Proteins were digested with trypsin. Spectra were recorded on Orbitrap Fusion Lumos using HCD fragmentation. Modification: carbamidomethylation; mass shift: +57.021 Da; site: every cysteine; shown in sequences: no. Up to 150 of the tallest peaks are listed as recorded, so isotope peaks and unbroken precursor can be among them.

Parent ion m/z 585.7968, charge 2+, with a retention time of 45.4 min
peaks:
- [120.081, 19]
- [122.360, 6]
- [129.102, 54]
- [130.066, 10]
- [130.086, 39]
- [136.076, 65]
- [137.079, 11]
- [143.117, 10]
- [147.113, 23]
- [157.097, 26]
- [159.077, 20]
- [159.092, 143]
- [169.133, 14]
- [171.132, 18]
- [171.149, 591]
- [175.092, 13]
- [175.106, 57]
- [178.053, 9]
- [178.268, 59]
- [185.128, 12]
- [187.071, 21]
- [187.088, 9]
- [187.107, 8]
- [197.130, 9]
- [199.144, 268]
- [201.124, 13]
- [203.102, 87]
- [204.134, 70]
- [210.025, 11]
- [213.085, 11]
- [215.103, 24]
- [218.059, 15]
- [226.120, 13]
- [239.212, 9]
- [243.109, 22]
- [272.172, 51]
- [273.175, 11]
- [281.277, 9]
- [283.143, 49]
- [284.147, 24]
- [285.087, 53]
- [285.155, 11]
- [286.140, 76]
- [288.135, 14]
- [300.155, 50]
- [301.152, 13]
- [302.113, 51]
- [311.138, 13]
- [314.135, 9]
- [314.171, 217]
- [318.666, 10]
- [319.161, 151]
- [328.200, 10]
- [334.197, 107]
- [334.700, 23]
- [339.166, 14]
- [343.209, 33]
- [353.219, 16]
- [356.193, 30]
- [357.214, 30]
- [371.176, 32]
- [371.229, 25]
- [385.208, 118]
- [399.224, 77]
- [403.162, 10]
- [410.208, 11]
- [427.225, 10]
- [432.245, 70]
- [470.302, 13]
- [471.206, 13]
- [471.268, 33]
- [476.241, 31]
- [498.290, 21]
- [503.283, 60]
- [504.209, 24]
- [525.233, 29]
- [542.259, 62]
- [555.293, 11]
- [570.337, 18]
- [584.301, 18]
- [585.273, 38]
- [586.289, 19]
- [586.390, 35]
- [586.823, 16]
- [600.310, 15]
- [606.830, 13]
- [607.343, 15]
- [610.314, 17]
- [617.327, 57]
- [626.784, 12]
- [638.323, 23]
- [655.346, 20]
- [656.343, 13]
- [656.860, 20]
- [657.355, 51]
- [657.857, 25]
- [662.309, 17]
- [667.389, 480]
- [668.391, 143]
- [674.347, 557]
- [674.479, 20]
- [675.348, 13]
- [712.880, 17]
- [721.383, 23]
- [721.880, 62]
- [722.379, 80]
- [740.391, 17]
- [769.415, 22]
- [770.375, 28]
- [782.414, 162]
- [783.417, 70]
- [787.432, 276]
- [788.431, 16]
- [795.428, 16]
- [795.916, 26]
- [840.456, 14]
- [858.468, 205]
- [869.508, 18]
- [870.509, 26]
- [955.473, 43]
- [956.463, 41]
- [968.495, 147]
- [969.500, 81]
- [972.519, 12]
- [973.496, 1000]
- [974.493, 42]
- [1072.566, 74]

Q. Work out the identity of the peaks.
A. y2 (272.172); y3 (343.209); y4 (471.268); y5 (570.337); y6 (667.389); y6^2 (334.197); y7 (782.414); y8 (968.495); b2 (203.102); b4 (504.209); y8-NH3^2 (476.241); b3-H2O (371.176); a2 (175.106); int(TWD) (403.162); W immonium (159.092); y2 13C (273.175); y6^2 13C (334.700); y6 13C (668.391); y7 13C (783.417); y8 13C (969.500)

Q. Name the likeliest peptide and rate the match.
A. TTWDPVQAPR
How sure: 99%
Another precursor seems to contribute: VVDALGNAIDGK, 2+, precursor 586.32. Ions: y1 (147.113); b2 (199.144); y2 (204.134); b3 (314.171); y3 (319.161); b4 (385.208); y4 (432.245); b5 (498.290); y5 (503.283); y6 (617.327); y7 (674.347); b8 (740.391); y8 (787.432); y9 (858.468); y10 (973.496); y11 (1072.566)